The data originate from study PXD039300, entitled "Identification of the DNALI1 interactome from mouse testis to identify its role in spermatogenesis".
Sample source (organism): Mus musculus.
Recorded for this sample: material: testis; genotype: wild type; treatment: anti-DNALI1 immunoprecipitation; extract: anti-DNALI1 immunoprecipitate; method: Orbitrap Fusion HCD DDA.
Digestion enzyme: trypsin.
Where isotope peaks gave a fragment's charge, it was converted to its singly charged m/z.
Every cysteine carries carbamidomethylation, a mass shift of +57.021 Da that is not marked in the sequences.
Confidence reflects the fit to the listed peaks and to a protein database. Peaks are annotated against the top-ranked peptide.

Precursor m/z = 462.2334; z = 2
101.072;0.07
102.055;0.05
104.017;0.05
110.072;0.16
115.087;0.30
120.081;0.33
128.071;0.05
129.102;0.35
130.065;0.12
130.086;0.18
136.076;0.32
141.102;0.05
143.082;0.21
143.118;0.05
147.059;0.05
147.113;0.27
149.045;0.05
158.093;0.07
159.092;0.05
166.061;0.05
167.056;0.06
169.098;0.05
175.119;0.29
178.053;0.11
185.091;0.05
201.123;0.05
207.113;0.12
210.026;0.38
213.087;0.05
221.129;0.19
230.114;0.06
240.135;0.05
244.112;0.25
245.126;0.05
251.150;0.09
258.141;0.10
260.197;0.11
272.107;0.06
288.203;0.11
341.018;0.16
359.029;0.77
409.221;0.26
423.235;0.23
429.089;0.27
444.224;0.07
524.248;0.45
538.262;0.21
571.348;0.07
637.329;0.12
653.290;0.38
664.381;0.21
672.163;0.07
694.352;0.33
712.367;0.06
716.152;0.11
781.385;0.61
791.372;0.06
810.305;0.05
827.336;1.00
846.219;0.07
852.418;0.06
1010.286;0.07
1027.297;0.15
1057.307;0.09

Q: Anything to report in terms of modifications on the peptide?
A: No reportable modification.

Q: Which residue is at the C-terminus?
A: Residue: arginine (R).

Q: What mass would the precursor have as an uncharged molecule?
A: From (m/z − 1.00728) × 2 we get 922.452 Da.

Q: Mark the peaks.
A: 175.119 [y1], 409.221 [y3], 524.248 [y4], 637.329 [y5], 694.352 [y6], 781.385 [y7], 852.418 [y8], 143.082 [b2], 230.114 [b3], 158.093 [y1-NH3], 245.126 [y2-NH3], 115.087 [a2], 120.081 [immonium F]

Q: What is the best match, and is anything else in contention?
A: AASGIDFSR, 0.99